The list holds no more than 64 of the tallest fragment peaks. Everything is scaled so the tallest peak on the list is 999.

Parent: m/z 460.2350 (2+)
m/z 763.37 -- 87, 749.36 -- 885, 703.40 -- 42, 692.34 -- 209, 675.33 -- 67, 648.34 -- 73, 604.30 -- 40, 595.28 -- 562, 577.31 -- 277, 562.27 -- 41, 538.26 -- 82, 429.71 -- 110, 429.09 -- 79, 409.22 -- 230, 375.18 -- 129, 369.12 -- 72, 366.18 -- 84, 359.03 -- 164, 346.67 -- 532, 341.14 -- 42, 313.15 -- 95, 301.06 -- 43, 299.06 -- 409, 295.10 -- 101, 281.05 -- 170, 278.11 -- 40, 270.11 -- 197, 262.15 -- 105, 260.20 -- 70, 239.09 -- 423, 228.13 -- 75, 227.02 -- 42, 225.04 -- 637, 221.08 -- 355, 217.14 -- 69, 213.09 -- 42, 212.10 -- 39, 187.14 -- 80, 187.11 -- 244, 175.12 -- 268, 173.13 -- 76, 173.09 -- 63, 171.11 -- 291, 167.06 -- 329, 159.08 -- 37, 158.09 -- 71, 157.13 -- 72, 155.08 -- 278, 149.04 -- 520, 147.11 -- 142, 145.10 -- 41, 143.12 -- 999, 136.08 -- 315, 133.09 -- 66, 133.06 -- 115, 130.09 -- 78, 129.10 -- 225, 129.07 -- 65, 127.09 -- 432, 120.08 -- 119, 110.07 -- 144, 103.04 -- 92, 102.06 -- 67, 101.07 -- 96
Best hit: AVGPGEFSR
ID confidence: 99%
Alternative assignments: none in contention
Explained intensity: 40%
Fragment assignments:
m/z 763.37 -- 87 [unknown], 749.36 -- 885 [y7], 703.40 -- 42 [unknown], 692.34 -- 209 [y6], 675.33 -- 67 [unknown], 648.34 -- 73 [unknown], 604.30 -- 40 [unknown], 595.28 -- 562 [y5], 577.31 -- 277 [unknown], 562.27 -- 41 [unknown], 538.26 -- 82 [y4], 429.71 -- 110 [unknown], 429.09 -- 79 [unknown], 409.22 -- 230 [y3], 375.18 -- 129 [y7++], 369.12 -- 72 [unknown], 366.18 -- 84 [y7-H2O++], 359.03 -- 164 [unknown], 346.67 -- 532 [y6++], 341.14 -- 42 [internal-GPGE], 313.15 -- 95 [unknown], 301.06 -- 43 [unknown], 299.06 -- 409 [unknown], 295.10 -- 101 [unknown], 281.05 -- 170 [unknown], 278.11 -- 40 [unknown], 270.11 -- 197 [unknown], 262.15 -- 105 [y2], 260.20 -- 70 [unknown], 239.09 -- 423 [unknown], 228.13 -- 75 [b3], 227.02 -- 42 [unknown], 225.04 -- 637 [unknown], 221.08 -- 355 [unknown], 217.14 -- 69 [unknown], 213.09 -- 42 [unknown], 212.10 -- 39 [internal-GPG], 187.14 -- 80 [unknown], 187.11 -- 244 [unknown], 175.12 -- 268 [y1], 173.13 -- 76 [unknown], 173.09 -- 63 [unknown], 171.11 -- 291 [b2], 167.06 -- 329 [unknown], 159.08 -- 37 [unknown], 158.09 -- 71 [y1-NH3], 157.13 -- 72 [unknown], 155.08 -- 278 [unknown], 149.04 -- 520 [unknown], 147.11 -- 142 [unknown], 145.10 -- 41 [unknown], 143.12 -- 999 [a2], 136.08 -- 315 [unknown], 133.09 -- 66 [unknown], 133.06 -- 115 [unknown], 130.09 -- 78 [unknown], 129.10 -- 225 [unknown], 129.07 -- 65 [unknown], 127.09 -- 432 [unknown], 120.08 -- 119 [imm. F], 110.07 -- 144 [unknown], 103.04 -- 92 [unknown], 102.06 -- 67 [imm. E], 101.07 -- 96 [unknown]

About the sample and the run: Proteins were proteolysed with trypsin. MS/MS on Q Exactive HF, fragmentation by HCD.